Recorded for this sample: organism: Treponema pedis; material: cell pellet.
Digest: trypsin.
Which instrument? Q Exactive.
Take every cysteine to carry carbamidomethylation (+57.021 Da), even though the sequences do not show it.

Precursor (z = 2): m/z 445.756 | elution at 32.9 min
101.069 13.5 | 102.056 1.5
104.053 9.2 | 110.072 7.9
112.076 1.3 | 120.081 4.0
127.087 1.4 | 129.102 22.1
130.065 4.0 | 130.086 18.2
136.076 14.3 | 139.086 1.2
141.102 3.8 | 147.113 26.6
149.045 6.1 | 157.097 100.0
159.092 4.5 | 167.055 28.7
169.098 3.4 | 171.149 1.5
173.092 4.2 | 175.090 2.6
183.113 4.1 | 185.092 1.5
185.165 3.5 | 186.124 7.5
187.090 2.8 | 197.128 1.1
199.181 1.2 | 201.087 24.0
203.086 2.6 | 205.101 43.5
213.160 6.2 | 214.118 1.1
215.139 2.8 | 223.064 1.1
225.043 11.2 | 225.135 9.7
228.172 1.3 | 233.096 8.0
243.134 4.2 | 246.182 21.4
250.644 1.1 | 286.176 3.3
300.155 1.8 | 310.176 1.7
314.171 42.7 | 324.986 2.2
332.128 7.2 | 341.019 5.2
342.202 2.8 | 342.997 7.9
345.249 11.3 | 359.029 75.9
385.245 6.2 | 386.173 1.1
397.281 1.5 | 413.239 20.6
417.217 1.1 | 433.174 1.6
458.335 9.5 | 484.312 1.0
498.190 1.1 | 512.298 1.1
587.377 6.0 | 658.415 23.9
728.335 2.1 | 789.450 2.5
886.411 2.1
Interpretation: TMAEIVVK - high
PTMs: none; Calculated mass: 889.4943 Da; Measured neutral mass: 889.497 Da
Explained peaks: 102.056 imm(E), 104.053 imm(M), 129.102 y1-H2O, 130.086 y1-NH3, 147.113 y1, 205.101 a2, 228.172 y2-H2O, 233.096 b2, 246.182 y2, 314.171 internal AEI, 332.128 internal MAE, 342.202 internal EIV, 345.249 y3, 413.239 internal AEIV, 433.174 b4, 458.335 y4, 587.377 y5, 658.415 y6, 789.450 y7